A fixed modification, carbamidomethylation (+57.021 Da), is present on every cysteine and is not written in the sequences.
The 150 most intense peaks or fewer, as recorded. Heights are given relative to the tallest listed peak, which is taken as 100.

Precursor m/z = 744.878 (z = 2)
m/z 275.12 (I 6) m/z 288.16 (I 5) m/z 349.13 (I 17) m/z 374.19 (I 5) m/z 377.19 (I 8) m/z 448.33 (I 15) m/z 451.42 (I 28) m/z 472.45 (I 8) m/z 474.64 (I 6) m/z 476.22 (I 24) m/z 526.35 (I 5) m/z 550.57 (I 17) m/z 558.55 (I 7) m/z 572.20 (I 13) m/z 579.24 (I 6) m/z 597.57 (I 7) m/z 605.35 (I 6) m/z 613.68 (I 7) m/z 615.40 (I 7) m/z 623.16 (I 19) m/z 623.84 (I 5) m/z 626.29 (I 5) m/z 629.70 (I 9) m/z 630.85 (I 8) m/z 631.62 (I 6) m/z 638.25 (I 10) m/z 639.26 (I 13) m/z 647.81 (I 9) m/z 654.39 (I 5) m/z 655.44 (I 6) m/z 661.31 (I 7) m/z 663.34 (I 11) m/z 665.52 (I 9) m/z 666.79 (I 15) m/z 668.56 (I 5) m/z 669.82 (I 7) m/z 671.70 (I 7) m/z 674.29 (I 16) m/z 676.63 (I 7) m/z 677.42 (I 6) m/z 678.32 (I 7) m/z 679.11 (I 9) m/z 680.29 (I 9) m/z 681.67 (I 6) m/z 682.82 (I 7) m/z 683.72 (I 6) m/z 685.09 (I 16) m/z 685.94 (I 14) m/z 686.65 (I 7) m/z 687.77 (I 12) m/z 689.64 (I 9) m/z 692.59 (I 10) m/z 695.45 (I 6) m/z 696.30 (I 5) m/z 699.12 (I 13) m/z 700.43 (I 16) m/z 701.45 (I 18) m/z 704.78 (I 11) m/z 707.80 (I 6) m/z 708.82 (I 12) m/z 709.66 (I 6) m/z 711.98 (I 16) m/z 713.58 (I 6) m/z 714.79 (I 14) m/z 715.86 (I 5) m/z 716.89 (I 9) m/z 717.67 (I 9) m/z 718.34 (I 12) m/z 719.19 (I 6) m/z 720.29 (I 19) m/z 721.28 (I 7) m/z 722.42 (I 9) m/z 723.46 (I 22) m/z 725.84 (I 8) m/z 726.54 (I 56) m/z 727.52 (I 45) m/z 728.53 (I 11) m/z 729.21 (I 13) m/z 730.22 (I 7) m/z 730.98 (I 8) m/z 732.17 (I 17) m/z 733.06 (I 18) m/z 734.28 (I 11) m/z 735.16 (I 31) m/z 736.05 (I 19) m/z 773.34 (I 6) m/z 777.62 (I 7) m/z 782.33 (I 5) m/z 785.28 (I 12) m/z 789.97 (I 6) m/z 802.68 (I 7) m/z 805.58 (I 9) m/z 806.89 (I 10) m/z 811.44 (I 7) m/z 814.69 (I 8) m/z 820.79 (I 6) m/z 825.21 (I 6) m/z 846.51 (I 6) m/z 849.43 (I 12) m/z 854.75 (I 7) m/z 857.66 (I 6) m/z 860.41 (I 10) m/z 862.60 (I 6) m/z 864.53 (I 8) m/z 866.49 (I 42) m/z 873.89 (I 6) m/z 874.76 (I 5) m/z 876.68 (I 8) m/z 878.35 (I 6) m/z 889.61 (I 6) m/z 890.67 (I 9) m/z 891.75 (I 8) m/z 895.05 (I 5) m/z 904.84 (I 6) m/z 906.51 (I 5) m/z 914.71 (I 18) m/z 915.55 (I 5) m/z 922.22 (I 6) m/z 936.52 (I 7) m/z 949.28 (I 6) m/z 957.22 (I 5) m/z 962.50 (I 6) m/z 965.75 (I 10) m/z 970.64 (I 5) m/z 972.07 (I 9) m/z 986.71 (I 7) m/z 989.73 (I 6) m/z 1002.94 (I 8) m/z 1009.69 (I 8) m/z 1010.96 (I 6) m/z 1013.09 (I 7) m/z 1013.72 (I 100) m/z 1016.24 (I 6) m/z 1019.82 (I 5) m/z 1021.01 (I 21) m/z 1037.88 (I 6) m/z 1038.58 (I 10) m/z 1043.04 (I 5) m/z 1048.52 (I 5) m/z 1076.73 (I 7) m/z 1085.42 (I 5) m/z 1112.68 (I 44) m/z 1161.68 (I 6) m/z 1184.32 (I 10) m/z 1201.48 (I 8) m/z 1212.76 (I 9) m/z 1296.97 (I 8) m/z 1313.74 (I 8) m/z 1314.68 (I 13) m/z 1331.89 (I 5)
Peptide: GVGYVFNSDVYIR - 99%
PTMs: none
Formula: C69H101N17O20
Bonds covered: 8 of 12
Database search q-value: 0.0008
Source protein: Retrotransposon hot spot (RHS) protein, putative (3B10.5, Q584N8)
Organism: Trypanosoma brucei
Order taken from the database: G1-Y4, N7-S8
Identified fragments: y2 at 288.16, y3 at 451.42, y4 at 550.57, y5 at 665.52, y7 at 866.49, y8 at 1013.72, y9 at 1112.68, b4 at 377.19, b5 at 476.22, b10 at 1038.58, b11 at 1201.48, b12 at 1314.68, b6-18 at 605.35, a5 at 448.33

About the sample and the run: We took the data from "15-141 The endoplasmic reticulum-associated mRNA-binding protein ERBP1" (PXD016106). Sample source (organism): Trypanosoma brucei. Sample details: material: bloodstream-form cells, affinity-purified protein complexes; extract: tandem affinity purification eluate. Enzymatic digestion was performed using trypsin. Fragmentation was carried out by CID, with LTQ Orbitrap as the instrument. Fragment tolerance: 0.5 m/z.